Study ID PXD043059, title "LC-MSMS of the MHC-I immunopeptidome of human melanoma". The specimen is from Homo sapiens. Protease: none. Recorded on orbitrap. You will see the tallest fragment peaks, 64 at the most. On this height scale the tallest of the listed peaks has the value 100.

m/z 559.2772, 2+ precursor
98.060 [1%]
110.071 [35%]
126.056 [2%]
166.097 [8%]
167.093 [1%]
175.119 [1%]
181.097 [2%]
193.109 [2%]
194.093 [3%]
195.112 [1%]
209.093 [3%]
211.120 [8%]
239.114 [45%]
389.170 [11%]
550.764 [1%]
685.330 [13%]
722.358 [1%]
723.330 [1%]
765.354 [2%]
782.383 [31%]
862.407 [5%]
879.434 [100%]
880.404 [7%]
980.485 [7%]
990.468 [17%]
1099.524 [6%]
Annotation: 175.119 is y1; 685.330 is y5; 782.383 is y6; 879.434 is y7; 980.485 is y8; 239.114 is b2; 765.354 is y6-NH3; 862.407 is y7-NH3; 211.120 is a2; 550.764 is precursor-NH3++; 195.112 is internal PP; 110.071 is imm H
Match: HTPPPYYSR
Est. probability: 0.99
Also possible: nothing close
Mass error: +4.1 ppm; Measured neutral mass: 1116.540 Da